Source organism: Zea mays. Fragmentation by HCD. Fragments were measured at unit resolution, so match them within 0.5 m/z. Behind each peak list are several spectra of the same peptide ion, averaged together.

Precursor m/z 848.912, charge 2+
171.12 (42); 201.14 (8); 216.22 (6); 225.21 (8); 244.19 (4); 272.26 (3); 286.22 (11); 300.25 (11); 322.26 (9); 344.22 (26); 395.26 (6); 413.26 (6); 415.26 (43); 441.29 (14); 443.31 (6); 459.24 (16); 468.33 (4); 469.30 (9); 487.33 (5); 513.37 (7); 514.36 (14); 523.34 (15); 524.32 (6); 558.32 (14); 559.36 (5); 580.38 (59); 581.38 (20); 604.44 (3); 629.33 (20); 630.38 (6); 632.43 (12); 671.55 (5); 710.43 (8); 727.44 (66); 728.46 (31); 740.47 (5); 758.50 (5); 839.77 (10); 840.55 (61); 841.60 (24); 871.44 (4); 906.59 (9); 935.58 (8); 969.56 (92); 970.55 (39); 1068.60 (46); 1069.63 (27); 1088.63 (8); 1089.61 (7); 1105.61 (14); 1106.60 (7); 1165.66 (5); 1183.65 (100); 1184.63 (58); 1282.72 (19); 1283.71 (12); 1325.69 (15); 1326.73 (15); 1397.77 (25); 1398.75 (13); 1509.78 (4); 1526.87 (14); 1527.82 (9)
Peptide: AVEDVDVELFGSNFR
Assignment confidence: very high
Other possibilities: -
Molecular formula: C75H113N19O26 | Intensity explained: 70% | Cleavages seen: 11 of 14 | Residues the ladder does not order: A1-V2, S12-N13, F14-R15
Assignments:
322.26,y2 +FR
523.34,y4 +SN
580.38,y5 +G
727.44,y6 +F
840.55,y7 +L
969.56,y8 +E
1068.60,y9 +V
1183.65,y10 +D
1282.72,y11 +V
1397.77,y12 +D
1526.87,y13 +E
171.12,b2 +AV
300.25,b3 +E
415.26,b4 +D
514.36,b5 +V
629.33,b6 +D
1165.66,y10-H2O
1509.78,y13-NH3
272.26,a3
839.77,prec-H2O++
524.32,y4 M+1
581.38,y5 M+1
630.38,b6 M+1
841.60,y7 M+1
1069.63,y9 M+1
1184.63,y10 M+1
1283.71,y11 M+1
1398.75,y12 M+1
1527.82,y13 M+1